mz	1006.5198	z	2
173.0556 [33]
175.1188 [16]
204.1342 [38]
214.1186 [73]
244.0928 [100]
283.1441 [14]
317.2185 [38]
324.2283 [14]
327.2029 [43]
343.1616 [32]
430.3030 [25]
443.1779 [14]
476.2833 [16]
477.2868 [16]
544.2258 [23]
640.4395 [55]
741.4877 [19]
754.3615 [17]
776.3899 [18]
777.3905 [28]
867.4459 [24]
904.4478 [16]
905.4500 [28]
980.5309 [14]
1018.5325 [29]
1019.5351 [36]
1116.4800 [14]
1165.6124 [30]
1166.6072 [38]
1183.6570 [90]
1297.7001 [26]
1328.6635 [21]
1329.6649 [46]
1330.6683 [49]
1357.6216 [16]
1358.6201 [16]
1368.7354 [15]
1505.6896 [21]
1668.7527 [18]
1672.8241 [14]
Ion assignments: 204.1342 [y2] | 214.1186 [b2] | 317.2185 [y3] | 324.2283 [int PII] | 327.2029 [b3] | 430.3030 [y4] | 443.1779 [int PETD] | 544.2258 [int PETDT] | 640.4395 [y6] | 741.4877 [y7] | 1183.6570 [y11] | 1297.7001 [y12] | 1368.7354 [y13]
Hits:
1) VNLMDAANPETDTPIIIGK, probability 99%
PTMs: none; Molecular formula: C87H146N22O30S; Precursor mass error: -2.3 ppm; Explained intensity: 40%; Backbone bonds with an ion: 10 of 18; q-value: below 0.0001; Measured neutral mass: 2011.025 Da

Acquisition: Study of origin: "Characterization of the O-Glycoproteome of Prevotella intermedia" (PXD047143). This one is from Prevotella intermedia ATCC 25611 = DSM 20706. Sample conditions: strain: ATCC 25611. Protease for the digest: trypsin. Note that the instrument was Orbitrap Fusion Lumos.